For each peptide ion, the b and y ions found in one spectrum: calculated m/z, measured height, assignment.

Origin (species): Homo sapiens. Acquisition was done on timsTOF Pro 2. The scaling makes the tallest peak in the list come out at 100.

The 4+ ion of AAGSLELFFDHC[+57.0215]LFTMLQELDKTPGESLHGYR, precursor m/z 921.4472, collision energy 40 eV
366.6930 (38.7%) (y6++)
395.2037 (36.3%) (y3+)
508.2514 (31.2%) (y9++)
529.2617 (31.2%) (b6+)
532.2626 (60.0%) (y4+)
622.8228 (63.8%) (y11++)
642.3457 (41.3%) (b7+)
732.3787 (18.8%) (y6+)
801.3995 (12.5%) (y14++)
918.4428 (60.0%) (y8+)
921.9709 (71.2%) (y16++)
1015.4955 (100.0%) (y9+)
1116.5432 (48.8%) (y10+)
1162.5581 (35.0%) (b20++)
1248.1066 (32.5%) (y21++)

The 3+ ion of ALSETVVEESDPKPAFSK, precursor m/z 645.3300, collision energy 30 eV
387.7291 (31.0%) (y7++)
549.3031 (100.0%) (y5+)
617.8011 (74.7%) (y11++)
667.3353 (54.0%) (y12++)
677.3981 (56.3%) (y6+)
716.8696 (27.6%) (y13++)
767.3934 (12.6%) (y14++)
774.4509 (42.5%) (y7+)
831.9147 (34.5%) (y15++)
875.4307 (37.9%) (y16++)
976.5098 (47.1%) (y9+)
1105.5524 (62.1%) (y10+)
1234.5950 (93.1%) (y11+)
1333.6635 (12.6%) (y12+)

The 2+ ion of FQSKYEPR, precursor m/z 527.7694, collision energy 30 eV
276.1343 (57.9%) (b2+)
363.1663 (63.1%) (b3+)
401.2143 (100.0%) (y3+)
564.2776 (68.4%) (y4+)
692.3726 (81.6%) (y5+)
779.4046 (94.7%) (y6+)

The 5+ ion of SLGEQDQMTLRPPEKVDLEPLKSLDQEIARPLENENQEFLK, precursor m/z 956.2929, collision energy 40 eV
201.1234 (100.0%) (b2+)
387.1874 (33.3%) (b4+)
407.2653 (15.9%) (y3+)
515.2460 (15.9%) (b5+)
630.2729 (43.5%) (b6+)
850.9520 (14.5%) (y14++)
905.4618 (53.6%) (b16++)
962.9753 (58.0%) (b17++)
979.5025 (49.3%) (y16++)
1021.4949 (31.9%) (y8+)
1037.0160 (36.2%) (y17++)
1093.5580 (49.3%) (y18++)
1137.0741 (62.3%) (y19++)
1189.1071 (30.4%) (b21++)
1259.6049 (14.5%) (b11+)
1370.7112 (33.3%) (y23++)
1410.7261 (15.9%) (b25++)

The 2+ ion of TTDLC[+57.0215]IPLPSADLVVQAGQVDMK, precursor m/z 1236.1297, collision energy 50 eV
318.1296 (22.0%) (b3+)
393.1802 (84.0%) (y3+)
431.2137 (48.0%) (b4+)
492.2487 (48.0%) (y4+)
591.2443 (20.0%) (b5+)
677.3287 (44.0%) (y6+)
704.3284 (90.0%) (b6+)
748.3658 (44.0%) (y7+)
801.3811 (92.0%) (b7+)
876.4244 (100.0%) (y8+)
914.4652 (20.0%) (b8+)
975.4928 (80.0%) (y9+)
1284.6140 (68.0%) (b12+)
1557.7941 (48.0%) (y15+)
1670.8782 (20.0%) (y16+)

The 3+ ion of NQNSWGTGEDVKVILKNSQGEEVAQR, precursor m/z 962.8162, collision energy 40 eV
303.1775 (59.3%) (y2+)
444.1837 (25.6%) (b4+)
473.2831 (29.1%) (y4+)
559.2653 (100.0%) (y10++)
602.3256 (17.4%) (y5+)
785.9310 (62.8%) (y14++)
788.3897 (47.7%) (y7+)
1117.5232 (24.4%) (y10+)
1129.0928 (41.9%) (y21++)
1143.0615 (24.4%) (b21++)
1222.1324 (11.6%) (y22++)
1265.6484 (24.4%) (y23++)
1415.6550 (47.7%) (b13+)
1528.7390 (29.1%) (b14+)

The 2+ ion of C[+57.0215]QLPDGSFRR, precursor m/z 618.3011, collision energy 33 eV
289.0965 (60.0%) (b2+)
331.2201 (57.1%) (y2+)
402.1806 (54.3%) (b3+)
478.2885 (9.5%) (y3+)
614.2603 (44.8%) (b5+)
622.3420 (23.8%) (y5+)
834.4217 (100.0%) (y7+)
947.5057 (43.8%) (y8+)

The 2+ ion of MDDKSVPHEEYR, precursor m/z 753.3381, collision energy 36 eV
338.1823 (57.5%) (y2+)
362.1017 (33.3%) (b3+)
467.2249 (9.8%) (y3+)
490.1966 (13.1%) (b4+)
577.2286 (15.7%) (b5+)
596.2675 (28.8%) (y4+)
676.2971 (24.2%) (b6+)
733.3264 (100.0%) (y5+)
830.3792 (60.1%) (y6+)
929.4476 (15.0%) (y7+)
1016.4796 (28.8%) (y8+)
1039.4513 (6.5%) (b9+)

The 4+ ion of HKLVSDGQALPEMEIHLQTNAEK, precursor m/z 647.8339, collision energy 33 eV
276.1554 (37.1%) (y2+)
283.1765 (45.2%) (b5++)
340.6899 (41.9%) (b6++)
379.2452 (41.9%) (b3+)
591.8093 (17.7%) (y10++)
657.3295 (33.9%) (y11++)
690.3417 (69.3%) (y6+)
770.3772 (82.3%) (y13++)
826.9193 (72.6%) (y14++)
865.4526 (17.7%) (b8+)
936.4897 (51.6%) (b9+)
940.4847 (56.4%) (y8+)
1053.5687 (100.0%) (y9+)

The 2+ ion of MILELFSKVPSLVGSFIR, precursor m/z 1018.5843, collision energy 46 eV
358.2159 (22.6%) (b3+)
487.2585 (67.9%) (b4+)
522.3035 (43.4%) (y4+)
579.3250 (50.9%) (y5+)
600.3425 (100.0%) (b5+)
678.3933 (77.3%) (y6+)
747.4109 (67.9%) (b6+)
791.4774 (18.9%) (y7+)
834.4430 (77.3%) (b7+)
878.5094 (39.6%) (y8+)
962.5380 (56.6%) (b8+)
975.5622 (86.8%) (y9+)
1061.6063 (43.4%) (b9+)
1074.6306 (20.8%) (y10+)
1158.6592 (37.7%) (b10+)
1202.7256 (43.4%) (y11+)
1289.7576 (50.9%) (y12+)
1358.7753 (37.7%) (b12+)
1436.8260 (88.7%) (y13+)
1549.9100 (20.8%) (y14+)
1601.8971 (37.7%) (b15+)
1678.9526 (18.9%) (y15+)

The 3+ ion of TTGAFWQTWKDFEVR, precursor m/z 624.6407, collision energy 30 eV
274.1874 (66.7%) (y2+)
550.2984 (93.3%) (y4+)
604.2984 (82.2%) (b10++)
665.3253 (97.8%) (y5+)
697.8462 (24.4%) (y10++)
771.3804 (62.2%) (y11++)
806.8990 (100.0%) (y12++)
835.4097 (51.1%) (y13++)
885.9335 (24.4%) (y14++)
979.4996 (64.5%) (y7+)
1080.5472 (22.2%) (y8+)
1208.6058 (46.7%) (y9+)

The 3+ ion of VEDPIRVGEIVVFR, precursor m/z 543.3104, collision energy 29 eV
421.2558 (15.5%) (y3+)
441.1980 (22.7%) (b4+)
520.3242 (24.7%) (y4+)
537.8246 (41.2%) (y9++)
594.3666 (22.7%) (y10++)
633.4083 (23.7%) (y5+)
642.8929 (100.0%) (y11++)
700.4064 (92.8%) (y12++)
762.4509 (43.3%) (y6+)
764.9277 (37.1%) (y13++)
918.5407 (48.5%) (y8+)
1108.5997 (23.7%) (b10+)

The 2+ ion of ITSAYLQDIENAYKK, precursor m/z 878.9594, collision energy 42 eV
302.1711 (86.0%) (b3+)
373.2082 (54.4%) (b4+)
438.2711 (54.4%) (y3+)
509.3082 (98.2%) (y4+)
536.2715 (17.5%) (b5+)
623.3511 (17.5%) (y5+)
649.3555 (80.7%) (b6+)
752.3937 (64.9%) (y6+)
777.4141 (100.0%) (b7+)
865.4778 (49.1%) (y7+)
892.4411 (17.5%) (b8+)
980.5048 (84.2%) (y8+)
1005.5251 (71.9%) (b9+)
1108.5634 (84.2%) (y9+)
1221.6473 (100.0%) (y10+)
1248.6107 (19.3%) (b11+)
1384.7107 (73.7%) (y11+)
1542.7799 (21.1%) (y13+)